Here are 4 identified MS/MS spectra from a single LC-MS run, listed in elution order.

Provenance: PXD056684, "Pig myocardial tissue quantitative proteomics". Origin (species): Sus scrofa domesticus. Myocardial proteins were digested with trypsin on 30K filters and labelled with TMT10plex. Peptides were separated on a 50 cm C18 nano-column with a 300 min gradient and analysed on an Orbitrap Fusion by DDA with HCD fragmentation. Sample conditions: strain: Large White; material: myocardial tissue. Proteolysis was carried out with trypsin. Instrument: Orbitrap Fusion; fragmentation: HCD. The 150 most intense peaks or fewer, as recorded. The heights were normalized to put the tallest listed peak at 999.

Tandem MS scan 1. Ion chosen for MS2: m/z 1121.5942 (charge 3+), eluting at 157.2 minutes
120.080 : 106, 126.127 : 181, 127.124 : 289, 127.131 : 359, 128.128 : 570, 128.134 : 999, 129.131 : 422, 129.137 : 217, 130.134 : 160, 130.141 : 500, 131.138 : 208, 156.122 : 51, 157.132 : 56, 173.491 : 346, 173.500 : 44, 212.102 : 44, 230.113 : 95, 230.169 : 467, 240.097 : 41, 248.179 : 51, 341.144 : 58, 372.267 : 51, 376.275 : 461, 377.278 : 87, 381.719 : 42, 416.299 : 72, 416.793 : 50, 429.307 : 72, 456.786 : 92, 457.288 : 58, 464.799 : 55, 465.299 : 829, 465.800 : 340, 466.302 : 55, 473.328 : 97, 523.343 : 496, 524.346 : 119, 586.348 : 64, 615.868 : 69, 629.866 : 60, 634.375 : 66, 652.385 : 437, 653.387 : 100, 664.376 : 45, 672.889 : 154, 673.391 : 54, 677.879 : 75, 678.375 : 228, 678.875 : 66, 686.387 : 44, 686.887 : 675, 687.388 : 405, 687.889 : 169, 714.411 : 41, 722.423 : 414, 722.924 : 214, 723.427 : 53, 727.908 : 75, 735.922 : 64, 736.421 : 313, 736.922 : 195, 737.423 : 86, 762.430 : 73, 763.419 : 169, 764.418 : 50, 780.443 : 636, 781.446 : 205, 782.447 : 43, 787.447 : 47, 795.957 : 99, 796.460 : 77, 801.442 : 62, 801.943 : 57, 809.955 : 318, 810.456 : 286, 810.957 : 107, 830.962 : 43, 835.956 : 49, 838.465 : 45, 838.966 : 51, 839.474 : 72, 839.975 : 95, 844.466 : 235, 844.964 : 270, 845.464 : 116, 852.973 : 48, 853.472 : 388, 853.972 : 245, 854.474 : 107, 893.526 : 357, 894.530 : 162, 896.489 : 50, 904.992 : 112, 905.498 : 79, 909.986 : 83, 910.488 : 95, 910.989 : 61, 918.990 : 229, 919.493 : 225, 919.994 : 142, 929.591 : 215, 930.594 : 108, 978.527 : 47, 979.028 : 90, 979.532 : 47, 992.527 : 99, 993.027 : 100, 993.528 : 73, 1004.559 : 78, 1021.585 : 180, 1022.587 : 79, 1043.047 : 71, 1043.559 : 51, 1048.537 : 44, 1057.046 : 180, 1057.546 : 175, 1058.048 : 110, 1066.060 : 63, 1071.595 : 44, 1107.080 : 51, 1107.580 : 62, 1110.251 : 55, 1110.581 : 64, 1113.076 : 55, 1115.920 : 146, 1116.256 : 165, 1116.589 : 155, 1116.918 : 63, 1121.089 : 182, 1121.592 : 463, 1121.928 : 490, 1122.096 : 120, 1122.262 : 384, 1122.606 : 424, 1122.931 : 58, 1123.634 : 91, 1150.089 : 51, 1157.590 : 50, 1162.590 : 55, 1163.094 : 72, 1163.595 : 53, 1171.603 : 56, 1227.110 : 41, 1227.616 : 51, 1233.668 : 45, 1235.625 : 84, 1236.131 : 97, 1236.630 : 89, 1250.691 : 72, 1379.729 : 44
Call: [TMT6plex]-K[TMT6plex]RADGANSNVFSMFEQTQIQEFK[TMT6plex] [99%]
Calculated mass: 3361.7697 Da; Explained intensity: 82%; Cleavages seen: 17 of 22
Fragment ions:
| m/z | ion |
|---|---|
| 376.275 | y1 +K[TMT6plex] |
| 523.343 | y2 +F |
| 652.385 | y3 +E |
| 780.443 | y4 +Q |
| 893.526 | y5 +I |
| 1021.585 | y6 +Q |
| 1250.691 | y8 +QT |
| 1379.729 | y9 +E |
| 372.267 | b2²⁺ +[TMT6plex]-K[TMT6plex]R |
| 929.591 | b4 +AD |
| 465.299 | b4²⁺ |
| 586.348 | b7²⁺ +GAN |
| 629.866 | b8²⁺ +S |
| 686.887 | b9²⁺ +N |
| 736.421 | b10²⁺ +V |
| 809.955 | b11²⁺ +F |
| 853.472 | b12²⁺ +S |
| 918.990 | b13²⁺ +M |
| 992.527 | b14²⁺ +F |
| 1057.046 | b15²⁺ +E |
| 1171.603 | b17²⁺ +QT |
| 1235.625 | b18²⁺ +Q |
| 634.375 | y3-H2O |
| 762.430 | y4-H2O |
| 763.419 | y4-NH3 |
| 381.719 | y4-H2O²⁺ |
| 1004.559 | y6-NH3 |
| 1233.668 | y8-NH3 |
| 456.786 | b4-NH3²⁺ |
| 677.879 | b9-H2O²⁺ |
| 678.375 | b9-NH3²⁺ |
| 727.908 | b10-NH3²⁺ |
| 801.442 | b11-NH3²⁺ |
| 844.466 | b12-H2O²⁺ |
| 844.964 | b12-NH3²⁺ |
| 909.986 | b13-H2O²⁺ |
| 1048.537 | b15-NH3²⁺ |
| 1162.590 | b17-H2O²⁺ |
| 1227.110 | b18-NH3²⁺ |
| 1115.920 | p-NH3³⁺ |
| 1121.592 | p³⁺ |
| 212.102 | QT-H2O internal |
| 230.113 | QT internal |
| 120.080 | Imm-F |
| 230.169 | tag ion |
| 126.127 | reporter |
| 127.124 | reporter |
| 127.131 | reporter |
| 128.128 | reporter |
| 128.134 | reporter |
| 129.131 | reporter |
| 129.137 | reporter |
| 130.134 | reporter |
| 130.141 | reporter |
| 131.138 | reporter |
| 377.278 | y1+i |
| 457.288 | b4-NH3²⁺+i |
| 465.800 | b4²⁺+i |
| 466.302 | b4²⁺+2i |
| 524.346 | y2+i |
| 653.387 | y3+i |
| 678.875 | b9-NH3²⁺+i |
| 687.388 | b9²⁺+i |
| 687.889 | b9²⁺+2i |
| 736.922 | b10²⁺+i |
| 737.423 | b10²⁺+2i |
| 764.418 | y4-NH3+i |
| 781.446 | y4+i |
| 782.447 | y4+2i |
| 801.943 | b11-NH3²⁺+i |
| 810.456 | b11²⁺+i |
| 810.957 | b11²⁺+2i |
| 845.464 | b12-NH3²⁺+i |
| 853.972 | b12²⁺+i |
| 854.474 | b12²⁺+2i |
| 894.530 | y5+i |
| 910.488 | b13-H2O²⁺+i |
| 910.989 | b13-H2O²⁺+2i |
| 919.493 | b13²⁺+i |
| 919.994 | b13²⁺+2i |
| 930.594 | b4+i |
| 993.027 | b14²⁺+i |
| 993.528 | b14²⁺+2i |
| 1022.587 | y6+i |
| 1057.546 | b15²⁺+i |
| 1058.048 | b15²⁺+2i |
| 1116.256 | p-NH3³⁺+i |
| 1116.589 | p-NH3³⁺+2i |
| 1116.918 | p-NH3³⁺+3i |
| 1121.928 | p³⁺+i |
| 1122.262 | p³⁺+2i |
| 1122.606 | p³⁺+3i |
| 1163.094 | b17-H2O²⁺+i |
| 1163.595 | b17-H2O²⁺+2i |
| 1227.616 | b18-NH3²⁺+i |
| 1236.131 | b18²⁺+i |
| 1236.630 | b18²⁺+2i |

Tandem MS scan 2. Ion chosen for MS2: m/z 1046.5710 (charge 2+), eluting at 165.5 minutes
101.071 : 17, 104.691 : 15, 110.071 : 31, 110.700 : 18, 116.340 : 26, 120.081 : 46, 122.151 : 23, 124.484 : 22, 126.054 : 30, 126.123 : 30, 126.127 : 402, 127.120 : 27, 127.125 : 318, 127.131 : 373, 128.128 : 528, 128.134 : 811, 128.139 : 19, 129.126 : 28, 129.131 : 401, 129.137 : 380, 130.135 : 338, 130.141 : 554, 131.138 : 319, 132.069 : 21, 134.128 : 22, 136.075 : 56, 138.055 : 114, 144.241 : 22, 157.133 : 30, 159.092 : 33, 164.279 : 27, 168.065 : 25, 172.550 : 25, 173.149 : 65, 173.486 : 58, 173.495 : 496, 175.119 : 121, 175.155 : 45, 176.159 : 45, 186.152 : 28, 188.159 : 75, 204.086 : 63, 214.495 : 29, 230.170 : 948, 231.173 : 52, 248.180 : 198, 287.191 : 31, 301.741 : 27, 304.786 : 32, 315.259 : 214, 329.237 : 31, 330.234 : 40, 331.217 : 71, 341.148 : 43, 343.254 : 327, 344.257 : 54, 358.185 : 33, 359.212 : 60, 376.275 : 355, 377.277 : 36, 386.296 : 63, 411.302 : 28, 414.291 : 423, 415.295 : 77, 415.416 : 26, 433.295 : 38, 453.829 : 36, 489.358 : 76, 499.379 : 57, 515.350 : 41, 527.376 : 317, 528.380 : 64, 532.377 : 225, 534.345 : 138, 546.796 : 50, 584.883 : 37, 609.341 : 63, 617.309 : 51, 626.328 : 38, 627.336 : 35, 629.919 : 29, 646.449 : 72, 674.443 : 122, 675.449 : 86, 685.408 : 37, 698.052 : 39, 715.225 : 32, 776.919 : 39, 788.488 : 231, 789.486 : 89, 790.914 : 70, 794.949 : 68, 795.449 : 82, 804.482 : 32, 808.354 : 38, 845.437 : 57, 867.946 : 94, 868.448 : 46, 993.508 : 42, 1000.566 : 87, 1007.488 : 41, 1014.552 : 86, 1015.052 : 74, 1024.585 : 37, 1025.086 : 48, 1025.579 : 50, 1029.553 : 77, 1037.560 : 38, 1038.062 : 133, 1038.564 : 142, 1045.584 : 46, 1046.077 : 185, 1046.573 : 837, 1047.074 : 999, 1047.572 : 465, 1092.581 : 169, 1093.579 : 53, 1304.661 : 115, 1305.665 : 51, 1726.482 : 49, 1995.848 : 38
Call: [TMT6plex]-LALFNPDVC[Carbamidomethyl]WDRK[TMT6plex] [99%]
Calculated mass: 2091.1341 Da; Explained intensity: 74%; Cleavages seen: 9 of 12
Fragment ions:
| m/z | ion |
|---|---|
| 376.275 | y1 +K[TMT6plex] |
| 532.377 | y2 +R |
| 993.508 | y5 +C[Carbamidomethyl]WD |
| 1092.581 | y6 +V |
| 546.796 | y6²⁺ |
| 1304.661 | y8 +PD |
| 343.254 | b1 +[TMT6plex]-L |
| 414.291 | b2 +A |
| 527.376 | b3 +L |
| 674.443 | b4 +F |
| 788.488 | b5 +N |
| 1000.566 | b7 +PD |
| 515.350 | y2-NH3 |
| 315.259 | a1 |
| 386.296 | a2 |
| 499.379 | a3 |
| 646.449 | a4 |
| 1037.560 | p-H2O²⁺ |
| 1038.062 | p-NH3²⁺ |
| 1046.573 | p²⁺ |
| 120.081 | Imm-F |
| 159.092 | Imm-W |
| 230.170 | tag ion |
| 126.123 | reporter |
| 126.127 | reporter |
| 127.120 | reporter |
| 127.125 | reporter |
| 127.131 | reporter |
| 128.128 | reporter |
| 128.134 | reporter |
| 128.139 | reporter |
| 129.126 | reporter |
| 129.131 | reporter |
| 129.137 | reporter |
| 130.135 | reporter |
| 130.141 | reporter |
| 131.138 | reporter |
| 231.173 | tag ion+i |
| 344.257 | b1+i |
| 377.277 | y1+i |
| 415.295 | b2+i |
| 528.380 | b3+i |
| 675.449 | b4+i |
| 789.486 | b5+i |
| 1038.564 | p-NH3²⁺+i |
| 1047.074 | p²⁺+i |
| 1047.572 | p²⁺+2i |
| 1093.579 | y6+i |
| 1305.665 | y8+i |

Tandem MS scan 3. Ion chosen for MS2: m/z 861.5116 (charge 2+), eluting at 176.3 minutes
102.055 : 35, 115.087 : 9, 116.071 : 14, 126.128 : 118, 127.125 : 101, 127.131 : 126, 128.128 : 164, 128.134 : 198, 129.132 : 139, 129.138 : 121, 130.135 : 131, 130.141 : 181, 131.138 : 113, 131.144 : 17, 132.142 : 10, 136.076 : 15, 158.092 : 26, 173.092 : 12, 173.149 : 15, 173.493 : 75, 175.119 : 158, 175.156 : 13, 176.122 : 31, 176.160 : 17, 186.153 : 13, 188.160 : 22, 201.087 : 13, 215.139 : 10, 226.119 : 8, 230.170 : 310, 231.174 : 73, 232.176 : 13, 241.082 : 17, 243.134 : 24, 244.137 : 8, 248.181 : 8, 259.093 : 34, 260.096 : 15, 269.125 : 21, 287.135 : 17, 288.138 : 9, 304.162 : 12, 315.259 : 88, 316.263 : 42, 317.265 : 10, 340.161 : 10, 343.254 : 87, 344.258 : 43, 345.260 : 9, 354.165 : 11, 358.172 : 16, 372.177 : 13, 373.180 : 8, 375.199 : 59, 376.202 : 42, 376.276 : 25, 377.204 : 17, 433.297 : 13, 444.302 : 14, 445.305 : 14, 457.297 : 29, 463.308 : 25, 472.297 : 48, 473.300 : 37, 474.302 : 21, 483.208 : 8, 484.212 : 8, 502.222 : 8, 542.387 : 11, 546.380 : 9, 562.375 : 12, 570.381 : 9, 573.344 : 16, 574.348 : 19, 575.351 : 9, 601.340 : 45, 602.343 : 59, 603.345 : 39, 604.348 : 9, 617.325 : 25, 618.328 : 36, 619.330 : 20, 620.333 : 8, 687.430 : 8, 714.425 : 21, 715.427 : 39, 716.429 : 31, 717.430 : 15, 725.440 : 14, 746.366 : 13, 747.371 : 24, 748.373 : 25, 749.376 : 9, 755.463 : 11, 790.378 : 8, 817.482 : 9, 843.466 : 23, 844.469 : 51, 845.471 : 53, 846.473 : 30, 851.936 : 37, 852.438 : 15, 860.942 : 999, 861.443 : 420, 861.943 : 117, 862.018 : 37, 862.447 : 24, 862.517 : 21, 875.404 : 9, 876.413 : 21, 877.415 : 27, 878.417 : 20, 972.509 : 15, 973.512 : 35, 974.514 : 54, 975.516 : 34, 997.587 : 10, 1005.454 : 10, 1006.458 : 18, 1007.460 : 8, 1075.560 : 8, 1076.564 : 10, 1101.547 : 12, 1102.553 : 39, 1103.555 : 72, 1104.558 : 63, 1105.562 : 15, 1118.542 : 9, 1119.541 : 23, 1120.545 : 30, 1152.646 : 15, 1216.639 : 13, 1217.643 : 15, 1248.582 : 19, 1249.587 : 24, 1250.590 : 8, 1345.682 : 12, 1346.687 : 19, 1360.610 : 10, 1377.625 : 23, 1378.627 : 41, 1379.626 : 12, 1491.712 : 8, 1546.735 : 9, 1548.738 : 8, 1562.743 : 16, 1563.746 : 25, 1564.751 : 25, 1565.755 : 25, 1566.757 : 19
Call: [TMT6plex]-INIGGALEYVSK[TMT6plex] [90%]
Calculated mass: 1721.0129 Da; Explained intensity: 36%; Cleavages seen: 8 of 11
Fragment ions:
| m/z | ion |
|---|---|
| 376.276 | y1 +K[TMT6plex] |
| 463.308 | y2 +S |
| 562.375 | y3 +V |
| 725.440 | y4 +Y |
| 1152.646 | y9 |
| 343.254 | b1 +[TMT6plex]-I |
| 457.297 | b2 +N |
| 570.381 | b3 +I |
| 755.463 | b6 +GGA |
| 997.587 | b8 +LE |
| 315.259 | a1 |
| 542.387 | a3 |
| 102.055 | Imm-E |
| 136.076 | Imm-Y |
| 230.170 | tag ion |
| 126.128 | reporter |
| 127.125 | reporter |
| 127.131 | reporter |
| 128.128 | reporter |
| 128.134 | reporter |
| 129.132 | reporter |
| 129.138 | reporter |
| 130.135 | reporter |
| 130.141 | reporter |
| 131.138 | reporter |
| 131.144 | reporter |
| 132.142 | reporter+i |
| 231.174 | tag ion+i |
| 232.176 | tag ion+2i |
| 316.263 | a1+i |
| 317.265 | a1+2i |
| 344.258 | b1+i |
| 345.260 | b1+2i |

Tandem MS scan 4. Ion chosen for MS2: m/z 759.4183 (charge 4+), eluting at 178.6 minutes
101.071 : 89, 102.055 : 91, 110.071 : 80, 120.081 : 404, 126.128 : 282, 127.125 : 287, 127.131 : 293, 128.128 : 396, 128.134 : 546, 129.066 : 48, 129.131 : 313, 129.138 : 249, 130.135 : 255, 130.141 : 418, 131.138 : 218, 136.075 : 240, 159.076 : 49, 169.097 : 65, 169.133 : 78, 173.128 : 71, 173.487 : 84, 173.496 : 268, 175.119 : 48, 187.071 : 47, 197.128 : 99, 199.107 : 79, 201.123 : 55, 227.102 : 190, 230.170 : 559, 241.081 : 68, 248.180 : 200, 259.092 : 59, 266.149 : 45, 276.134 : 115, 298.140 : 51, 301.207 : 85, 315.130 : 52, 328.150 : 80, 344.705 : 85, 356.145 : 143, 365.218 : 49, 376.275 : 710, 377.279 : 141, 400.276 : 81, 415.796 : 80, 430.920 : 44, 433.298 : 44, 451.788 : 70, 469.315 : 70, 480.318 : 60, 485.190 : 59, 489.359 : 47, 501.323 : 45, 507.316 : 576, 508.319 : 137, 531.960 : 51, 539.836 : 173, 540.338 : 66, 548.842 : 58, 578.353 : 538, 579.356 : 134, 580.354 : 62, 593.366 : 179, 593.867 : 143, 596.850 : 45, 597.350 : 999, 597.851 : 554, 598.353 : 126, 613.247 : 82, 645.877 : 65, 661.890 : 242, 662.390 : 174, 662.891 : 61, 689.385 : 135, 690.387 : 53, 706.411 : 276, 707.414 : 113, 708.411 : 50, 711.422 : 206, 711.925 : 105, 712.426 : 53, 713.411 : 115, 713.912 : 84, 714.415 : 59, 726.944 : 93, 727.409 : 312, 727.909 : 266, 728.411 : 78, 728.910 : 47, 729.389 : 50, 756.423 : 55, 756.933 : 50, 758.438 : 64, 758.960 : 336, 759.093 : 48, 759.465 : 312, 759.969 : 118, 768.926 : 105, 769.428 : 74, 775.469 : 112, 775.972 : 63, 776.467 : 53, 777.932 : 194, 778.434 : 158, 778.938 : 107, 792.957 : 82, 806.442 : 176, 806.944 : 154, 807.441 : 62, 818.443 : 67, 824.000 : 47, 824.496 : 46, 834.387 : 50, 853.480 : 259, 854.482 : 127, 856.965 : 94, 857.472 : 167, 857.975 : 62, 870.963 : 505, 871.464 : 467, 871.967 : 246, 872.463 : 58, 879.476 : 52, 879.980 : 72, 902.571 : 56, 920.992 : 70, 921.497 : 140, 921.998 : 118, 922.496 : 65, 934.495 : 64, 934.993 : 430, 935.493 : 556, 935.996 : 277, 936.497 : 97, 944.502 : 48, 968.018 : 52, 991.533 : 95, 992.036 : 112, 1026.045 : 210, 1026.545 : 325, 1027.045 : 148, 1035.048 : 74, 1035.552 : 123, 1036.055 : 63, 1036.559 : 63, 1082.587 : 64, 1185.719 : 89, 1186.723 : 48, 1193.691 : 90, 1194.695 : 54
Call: [TMT6plex]-AVTGYK[TMT6plex]DPYTGEQISLFQAMK[TMT6plex] [99%]
Calculated mass: 3033.6454 Da; Explained intensity: 71%; Cleavages seen: 18 of 20
Fragment ions:
| m/z | ion |
|---|---|
| 376.275 | y1 +K[TMT6plex] |
| 507.316 | y2 +M |
| 578.353 | y3 +A |
| 706.411 | y4 +Q |
| 853.480 | y5 +F |
| 301.207 | b1 +[TMT6plex]-A |
| 400.276 | b2 +V |
| 501.323 | b3 +T |
| 539.836 | b6²⁺ +GYK[TMT6plex] |
| 1193.691 | b7 +D |
| 597.350 | b7²⁺ |
| 645.877 | b8²⁺ +P |
| 727.409 | b9²⁺ +Y |
| 777.932 | b10²⁺ +T |
| 806.442 | b11²⁺ +G |
| 870.963 | b12²⁺ +E |
| 934.993 | b13²⁺ +Q |
| 991.533 | b14²⁺ +I |
| 1035.048 | b15²⁺ +S |
| 689.385 | y4-NH3 |
| 768.926 | b10-H2O²⁺ |
| 1026.045 | b15-H2O²⁺ |
| 1026.545 | b15-NH3²⁺ |
| 1082.587 | b16-H2O²⁺ |
| 159.076 | TG internal |
| 173.128 | VT-CO internal |
| 187.071 | GE internal |
| 201.123 | VT internal |
| 276.134 | FQ internal |
| 315.130 | GEQ internal |
| 101.071 | Imm-Q |
| 102.055 | Imm-E |
| 120.081 | Imm-F |
| 136.075 | Imm-Y |
| 230.170 | tag ion |
| 126.128 | reporter |
| 127.125 | reporter |
| 127.131 | reporter |
| 128.128 | reporter |
| 128.134 | reporter |
| 129.131 | reporter |
| 129.138 | reporter |
| 130.135 | reporter |
| 130.141 | reporter |
| 131.138 | reporter |
| 377.279 | y1+i |
| 508.319 | y2+i |
| 540.338 | b6²⁺+i |
| 579.356 | y3+i |
| 580.354 | y3+2i |
| 597.851 | b7²⁺+i |
| 598.353 | b7²⁺+2i |
| 690.387 | y4-NH3+i |
| 707.414 | y4+i |
| 708.411 | y4+2i |
| 727.909 | b9²⁺+i |
| 728.411 | b9²⁺+2i |
| 728.910 | b9²⁺+3i |
| 769.428 | b10-H2O²⁺+i |
| 778.434 | b10²⁺+i |
| 778.938 | b10²⁺+2i |
| 806.944 | b11²⁺+i |
| 807.441 | b11²⁺+2i |
| 854.482 | y5+i |
| 871.464 | b12²⁺+i |
| 871.967 | b12²⁺+2i |
| 872.463 | b12²⁺+3i |
| 935.493 | b13²⁺+i |
| 935.996 | b13²⁺+2i |
| 936.497 | b13²⁺+3i |
| 992.036 | b14²⁺+i |
| 1027.045 | b15-NH3²⁺+i |
| 1035.552 | b15²⁺+i |
| 1036.055 | b15²⁺+2i |
| 1036.559 | b15²⁺+3i |
| 1194.695 | b7+i |